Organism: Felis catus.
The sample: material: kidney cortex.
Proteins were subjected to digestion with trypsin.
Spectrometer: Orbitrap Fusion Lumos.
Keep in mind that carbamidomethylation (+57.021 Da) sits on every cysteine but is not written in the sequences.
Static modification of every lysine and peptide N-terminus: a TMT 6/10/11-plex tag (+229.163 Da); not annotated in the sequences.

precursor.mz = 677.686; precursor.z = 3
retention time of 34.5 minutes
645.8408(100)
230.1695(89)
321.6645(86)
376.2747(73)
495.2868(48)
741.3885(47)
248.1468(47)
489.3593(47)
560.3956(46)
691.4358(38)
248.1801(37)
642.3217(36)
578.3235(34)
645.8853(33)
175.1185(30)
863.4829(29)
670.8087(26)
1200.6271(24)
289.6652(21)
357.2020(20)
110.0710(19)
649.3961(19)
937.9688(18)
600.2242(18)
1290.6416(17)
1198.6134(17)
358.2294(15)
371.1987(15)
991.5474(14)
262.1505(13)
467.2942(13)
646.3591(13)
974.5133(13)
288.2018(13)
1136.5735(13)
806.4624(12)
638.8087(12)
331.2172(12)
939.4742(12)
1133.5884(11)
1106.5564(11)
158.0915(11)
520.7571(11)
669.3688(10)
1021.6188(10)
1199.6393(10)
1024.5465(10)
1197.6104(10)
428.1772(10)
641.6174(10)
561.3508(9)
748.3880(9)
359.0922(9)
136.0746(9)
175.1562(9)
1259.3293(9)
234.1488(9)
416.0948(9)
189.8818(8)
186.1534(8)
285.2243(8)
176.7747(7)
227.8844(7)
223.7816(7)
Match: AGHM[Oxidation]VPSDQGDMALK
Certainty: very high
Mods: oxidation on M4 | Calculated mass: 2030.0331 Da | Matched intensity: 57% | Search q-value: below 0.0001 | From protein: Carboxypeptidase (SCPEP1, A0ABI7ZWC6) | Location: 426-440 | Protein's organism: Felis catus | Precursor neutral mass: 2030.036 Da
Fragment assignments: [(376.2747, "y1 +K"), (489.3593, "y2 +L"), (560.3956, "y3 +A"), (691.4358, "y4 +M"), (806.4624, "y5 +D"), (863.4829, "y6 +G"), (991.5474, "y7 +Q"), (1290.6416, "y10 +PSD"), (358.2294, "b2 +AG"), (495.2868, "b3 +H"), (248.1468, "b3^2"), (642.3217, "b4 +M[Oxidation]"), (321.6645, "b4^2"), (741.3885, "b5 +V"), (371.1987, "b5^2"), (520.7571, "b8^2 +PSD"), (670.8087, "b11^2 +QGD"), (974.5133, "y7-17"), (578.3235, "b4-64"), (467.2942, "a3"), (428.1772, "int(PSDQ)"), (600.2242, "int(PSDQGD)"), (110.0710, "immonium H"), (230.1695, "cleaved tag")]